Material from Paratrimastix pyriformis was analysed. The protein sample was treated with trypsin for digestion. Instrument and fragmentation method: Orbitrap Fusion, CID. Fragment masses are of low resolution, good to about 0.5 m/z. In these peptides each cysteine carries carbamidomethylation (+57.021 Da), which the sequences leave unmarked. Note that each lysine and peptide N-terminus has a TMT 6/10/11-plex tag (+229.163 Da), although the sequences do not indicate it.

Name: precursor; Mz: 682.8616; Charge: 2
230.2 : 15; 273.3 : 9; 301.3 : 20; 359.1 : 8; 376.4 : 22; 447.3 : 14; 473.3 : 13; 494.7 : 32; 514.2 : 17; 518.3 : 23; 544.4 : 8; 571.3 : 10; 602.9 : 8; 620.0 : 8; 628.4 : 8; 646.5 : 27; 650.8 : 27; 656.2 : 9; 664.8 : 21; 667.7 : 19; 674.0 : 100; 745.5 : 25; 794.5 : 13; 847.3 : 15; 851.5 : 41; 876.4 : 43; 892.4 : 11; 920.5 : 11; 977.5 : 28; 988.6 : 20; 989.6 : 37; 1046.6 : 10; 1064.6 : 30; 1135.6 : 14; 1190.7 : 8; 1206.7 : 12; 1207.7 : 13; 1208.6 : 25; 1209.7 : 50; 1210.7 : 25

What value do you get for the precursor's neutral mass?
First m/z − 1.00728, then × 2: 1363.709 Da.

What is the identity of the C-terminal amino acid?
Arginine (R).

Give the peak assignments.
273.3 a1
301.3 b1
359.1 y4-NH3
376.4 y4
620.0 y6
628.4 b6-H2O
646.5 b6
674.0 parent-H2O++
745.5 b7
876.4 b8
920.5 y10
977.5 y11
989.6 b9
1046.6 b10
1064.6 y12
1190.7 b12

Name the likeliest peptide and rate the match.
ASGGGSVMIGSGR, high, 99%

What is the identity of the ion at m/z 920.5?
Ion y10 is the peak at m/z 920.5: the last 10 residues (GGSVMIGSGR), charge 1+.

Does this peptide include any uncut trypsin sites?
The peptide contains none.

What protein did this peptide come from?
FYVE-type domain-containing protein (PAPYR_6498, A0ABQ8UFA3), residues 1791 to 1803; number of other genes with the same peptide: 1.